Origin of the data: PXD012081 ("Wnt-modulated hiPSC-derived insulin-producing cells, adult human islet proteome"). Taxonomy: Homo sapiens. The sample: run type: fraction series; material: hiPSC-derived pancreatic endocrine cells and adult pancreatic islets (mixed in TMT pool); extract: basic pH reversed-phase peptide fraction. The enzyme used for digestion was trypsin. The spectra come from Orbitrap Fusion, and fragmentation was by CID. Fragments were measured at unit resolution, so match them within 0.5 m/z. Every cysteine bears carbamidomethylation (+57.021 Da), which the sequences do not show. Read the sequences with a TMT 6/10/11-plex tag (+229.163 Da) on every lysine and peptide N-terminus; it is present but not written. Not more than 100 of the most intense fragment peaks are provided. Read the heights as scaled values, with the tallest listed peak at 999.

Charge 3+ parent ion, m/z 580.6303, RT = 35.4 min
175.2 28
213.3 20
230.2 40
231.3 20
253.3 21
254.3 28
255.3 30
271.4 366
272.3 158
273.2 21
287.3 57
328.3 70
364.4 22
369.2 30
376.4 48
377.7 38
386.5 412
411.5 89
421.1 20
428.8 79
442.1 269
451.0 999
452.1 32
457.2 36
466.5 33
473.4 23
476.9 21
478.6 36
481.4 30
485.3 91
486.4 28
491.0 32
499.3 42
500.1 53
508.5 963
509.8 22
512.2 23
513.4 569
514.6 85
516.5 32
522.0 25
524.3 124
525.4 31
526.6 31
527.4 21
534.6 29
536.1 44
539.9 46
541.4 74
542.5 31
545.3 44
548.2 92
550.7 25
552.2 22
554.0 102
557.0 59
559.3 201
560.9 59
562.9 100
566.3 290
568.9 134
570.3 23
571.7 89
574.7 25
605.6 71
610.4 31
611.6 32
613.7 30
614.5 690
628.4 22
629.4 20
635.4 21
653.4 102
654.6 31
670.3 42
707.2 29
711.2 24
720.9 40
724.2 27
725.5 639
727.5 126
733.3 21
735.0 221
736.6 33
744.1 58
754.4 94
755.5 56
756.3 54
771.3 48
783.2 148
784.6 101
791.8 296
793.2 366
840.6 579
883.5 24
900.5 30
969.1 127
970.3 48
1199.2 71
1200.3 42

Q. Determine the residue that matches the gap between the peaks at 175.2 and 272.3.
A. The peaks are 97.1 apart, matching proline (P) with residue mass 97.1.

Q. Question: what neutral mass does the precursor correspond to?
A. First m/z − 1.00728, then × 3: 1738.869 Da.

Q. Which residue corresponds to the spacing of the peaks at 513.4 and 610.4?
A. For a gap of 97.0, the match is proline (P), with residue mass 97.1.

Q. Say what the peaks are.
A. 175.2 -> y1 +R, 272.3 -> y2 +P, 541.4 -> y4 +LR, 271.4 -> y4++, 386.5 -> y6++ +TE, 900.5 -> y7 +E, 451.0 -> y7++, 508.5 -> y8++ +D, 614.5 -> y10++ +PD, 727.5 -> y12++ +PE, 287.3 -> b1 +G, 513.4 -> b3 +PE, 610.4 -> b4 +P, 725.5 -> b5 +D, 840.6 -> b6 +D, 735.0 -> b11++, 254.3 -> y2-H2O, 524.3 -> y4-NH3, 653.4 -> y5-NH3, 442.1 -> y7-H2O++, 485.3 -> a3 or b7++, 525.4 -> y4-NH3 M+1, 542.5 -> y4 M+1, 654.6 -> y5-NH3 M+1

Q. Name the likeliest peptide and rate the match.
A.
1) GPEPDDETELRPR	99%

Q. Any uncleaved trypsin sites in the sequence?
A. Missed cleavages: none.

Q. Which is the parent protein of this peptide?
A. Eukaryotic translation initiation factor 2-alpha kinase 3 (EIF2AK3, Q9NZJ5), residues 89 to 101.

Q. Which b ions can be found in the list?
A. b1, b3, b4, b5, b6 and b11.

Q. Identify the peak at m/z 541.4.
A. m/z 541.4 represents y4, namely the last 4 residues (LRPR), charge 1+.